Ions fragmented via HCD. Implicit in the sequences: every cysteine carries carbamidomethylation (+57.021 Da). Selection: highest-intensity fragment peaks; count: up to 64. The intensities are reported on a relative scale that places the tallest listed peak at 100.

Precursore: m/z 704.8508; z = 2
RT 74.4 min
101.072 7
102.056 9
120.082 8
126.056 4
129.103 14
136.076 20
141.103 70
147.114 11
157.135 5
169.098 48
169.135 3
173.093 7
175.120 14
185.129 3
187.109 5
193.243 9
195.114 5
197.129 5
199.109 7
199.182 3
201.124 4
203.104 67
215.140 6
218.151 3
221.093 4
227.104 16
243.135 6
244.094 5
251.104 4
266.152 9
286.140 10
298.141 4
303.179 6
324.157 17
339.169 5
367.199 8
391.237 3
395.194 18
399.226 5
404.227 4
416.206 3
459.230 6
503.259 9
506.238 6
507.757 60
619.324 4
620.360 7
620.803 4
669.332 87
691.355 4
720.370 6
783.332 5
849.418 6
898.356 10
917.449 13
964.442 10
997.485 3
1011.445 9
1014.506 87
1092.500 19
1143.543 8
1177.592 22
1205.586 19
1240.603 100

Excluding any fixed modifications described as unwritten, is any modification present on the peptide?
No, none to report.

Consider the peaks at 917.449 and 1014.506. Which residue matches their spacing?
Between the peaks lies a gap of 97.057, matching proline (P), for which the residue mass is 97.053.

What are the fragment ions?
175.120 y1; 691.355 y6; 917.449 y8; 459.230 y8^2+; 1014.506 y9; 507.757 y9^2+; 1143.543 y10; 1240.603 y11; 620.803 y11^2+; 669.332 y12^2+; 169.098 b2; 266.152 b3; 395.194 b4; 997.485 y9-NH3; 141.103 a2; 367.199 a4; 195.114 int. PP; 199.109 int. PE-CO; 227.104 int. PE; 324.157 int. PPE; 102.056 Imm-E

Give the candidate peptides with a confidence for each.
APPEPPESWSGVR (very strong)

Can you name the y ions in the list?
y1, y6, y8, y9, y10, y11 and y12.

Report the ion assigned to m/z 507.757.
m/z 507.757 is due to y9^2+, that is, the last 9 residues (PPESWSGVR), charge 2+.

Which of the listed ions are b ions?
b2, b3 and b4.

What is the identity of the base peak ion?
Assignment for m/z 1240.603: y11, i.e. the last 11 residues (PEPPESWSGVR), charge 1+.